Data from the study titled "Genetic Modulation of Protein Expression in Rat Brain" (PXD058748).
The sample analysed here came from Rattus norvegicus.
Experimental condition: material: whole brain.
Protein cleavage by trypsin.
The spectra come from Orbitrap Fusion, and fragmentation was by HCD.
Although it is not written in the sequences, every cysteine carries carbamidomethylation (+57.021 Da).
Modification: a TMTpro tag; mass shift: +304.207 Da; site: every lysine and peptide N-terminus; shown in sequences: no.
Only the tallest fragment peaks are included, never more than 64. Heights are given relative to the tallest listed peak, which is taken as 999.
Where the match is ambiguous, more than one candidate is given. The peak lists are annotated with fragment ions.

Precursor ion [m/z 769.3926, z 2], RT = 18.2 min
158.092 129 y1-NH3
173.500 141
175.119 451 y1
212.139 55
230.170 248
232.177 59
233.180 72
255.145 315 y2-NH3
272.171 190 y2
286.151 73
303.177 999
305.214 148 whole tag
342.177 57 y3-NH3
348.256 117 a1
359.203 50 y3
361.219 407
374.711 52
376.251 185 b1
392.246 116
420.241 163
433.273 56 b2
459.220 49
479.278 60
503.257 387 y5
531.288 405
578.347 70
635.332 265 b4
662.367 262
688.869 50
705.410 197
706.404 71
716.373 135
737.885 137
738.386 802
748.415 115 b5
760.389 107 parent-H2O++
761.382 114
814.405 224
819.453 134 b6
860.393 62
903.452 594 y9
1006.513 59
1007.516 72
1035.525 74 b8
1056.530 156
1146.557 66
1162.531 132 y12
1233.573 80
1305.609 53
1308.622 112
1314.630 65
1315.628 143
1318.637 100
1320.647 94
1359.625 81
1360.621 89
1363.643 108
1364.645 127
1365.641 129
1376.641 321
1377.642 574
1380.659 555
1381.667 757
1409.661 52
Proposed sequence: AGSDLASEGSSPR (very strong)
PTMs: only the fixed ones
Molecular formula: C56[13C]7H105N17[15N]2O25
Calculated mass: 1536.7705 Da
Share of listed intensity explained: 28%
Bond coverage: 9 of 12
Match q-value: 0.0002
Organism: Rattus norvegicus
Order not fixed by the main ion series: S3-D4, S7-E8, G9-S10